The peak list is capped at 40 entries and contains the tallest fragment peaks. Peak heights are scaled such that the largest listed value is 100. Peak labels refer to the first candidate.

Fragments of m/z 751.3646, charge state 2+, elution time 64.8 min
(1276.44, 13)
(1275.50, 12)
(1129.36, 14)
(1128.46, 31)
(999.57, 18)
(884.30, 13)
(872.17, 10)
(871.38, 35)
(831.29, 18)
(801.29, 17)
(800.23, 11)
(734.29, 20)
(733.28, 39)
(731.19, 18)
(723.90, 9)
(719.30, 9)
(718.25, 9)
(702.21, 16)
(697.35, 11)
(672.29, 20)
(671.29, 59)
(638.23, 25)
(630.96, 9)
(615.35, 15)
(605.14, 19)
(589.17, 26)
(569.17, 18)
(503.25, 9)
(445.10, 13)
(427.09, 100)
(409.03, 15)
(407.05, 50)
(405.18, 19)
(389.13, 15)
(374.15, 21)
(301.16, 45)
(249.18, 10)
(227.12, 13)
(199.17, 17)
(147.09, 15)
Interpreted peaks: 147.09 [y1+]; 199.17 [a2+]; 227.12 [b2+]; 301.16 [y3+]; 374.15 [b3+]; 427.09 [y5-H2O+ or y9-H2O++]; 445.10 [y5+]; 503.25 [b4+]; 638.23 [y12++]; 671.29 [y7+]; 672.29 [y7+ isotope]; 702.21 [b6+]; 800.23 [y8+]; 831.29 [b7+]; 871.38 [y9+]; 999.57 [y10+]; 1128.46 [y11+]; 1129.36 [y11+ isotope]; 1275.50 [y12+]
Best candidate: LIM[+15.9949]EQAEPEGSPGK
Confidence in the match: confident, 99%
PTMs: oxidation on M3
Monoisotopic mass: 1500.7130 Da
Bond coverage: 9 of 13
Protein: ATP-dependent RNA helicase TDRD9 (Tdrd9, Q14BI7)
Location: 1355-1368
Species: Mus musculus

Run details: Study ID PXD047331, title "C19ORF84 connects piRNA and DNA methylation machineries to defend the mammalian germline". The sample originates from Mus musculus. The protein sample was treated with trypsin for digestion. Acquisition: HCD on Orbitrap Fusion Lumos. Fragment tolerance: 0.5 m/z.